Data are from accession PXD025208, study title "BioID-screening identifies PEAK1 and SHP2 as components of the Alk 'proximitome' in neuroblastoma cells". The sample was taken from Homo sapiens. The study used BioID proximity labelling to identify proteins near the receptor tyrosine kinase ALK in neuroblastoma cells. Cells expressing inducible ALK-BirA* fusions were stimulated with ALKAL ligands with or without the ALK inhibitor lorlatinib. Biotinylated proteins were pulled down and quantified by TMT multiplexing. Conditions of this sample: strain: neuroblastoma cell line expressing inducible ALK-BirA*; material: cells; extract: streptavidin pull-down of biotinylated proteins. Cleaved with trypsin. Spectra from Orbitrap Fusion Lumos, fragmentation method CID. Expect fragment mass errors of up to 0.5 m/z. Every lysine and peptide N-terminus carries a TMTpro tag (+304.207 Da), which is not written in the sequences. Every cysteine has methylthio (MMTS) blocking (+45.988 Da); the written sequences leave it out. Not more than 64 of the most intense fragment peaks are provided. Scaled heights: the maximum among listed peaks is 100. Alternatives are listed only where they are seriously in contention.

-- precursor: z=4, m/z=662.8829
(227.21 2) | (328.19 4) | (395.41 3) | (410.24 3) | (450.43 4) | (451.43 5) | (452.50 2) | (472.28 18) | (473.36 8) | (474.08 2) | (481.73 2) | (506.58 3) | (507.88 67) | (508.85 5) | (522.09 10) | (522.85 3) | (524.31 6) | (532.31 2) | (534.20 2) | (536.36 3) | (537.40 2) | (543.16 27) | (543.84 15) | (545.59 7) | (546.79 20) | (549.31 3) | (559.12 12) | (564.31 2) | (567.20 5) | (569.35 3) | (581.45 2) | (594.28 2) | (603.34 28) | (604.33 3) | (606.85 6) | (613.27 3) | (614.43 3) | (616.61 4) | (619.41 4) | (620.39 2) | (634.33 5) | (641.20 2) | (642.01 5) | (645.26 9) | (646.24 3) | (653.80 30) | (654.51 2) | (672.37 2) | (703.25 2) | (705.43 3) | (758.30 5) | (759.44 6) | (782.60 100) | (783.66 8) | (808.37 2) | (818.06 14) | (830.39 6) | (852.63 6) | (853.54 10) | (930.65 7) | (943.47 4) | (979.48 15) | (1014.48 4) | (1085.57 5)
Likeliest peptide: ESLPVIAAPSM(ox)WTRPQIK (prob. 98%)
Formula: C108[13C]14H200N26[15N]4O32S
Calculated monoisotopic mass: 2647.5017 Da
Protein match: Golgi resident protein GCP60 (ACBD3, Q9H3P7)
Organism: Homo sapiens
Measured neutral mass: 2647.502 Da
Residues the ladder does not order: E1-L3, P4-V5, P9-R14
Peak annotations: y1 +K at 451.43; y2 +I at 564.31; y10++ at 782.60; y10+++ at 522.09; y11++ +A at 818.06; y12++ +A at 853.54; b3 +ESL at 634.33; b5 +PV at 830.39; b6 +I at 943.47; b6++ at 472.28; b7 +A at 1014.48; b7++ at 507.88; b8 +A at 1085.57; b14++ at 930.65; b15++ +P at 979.48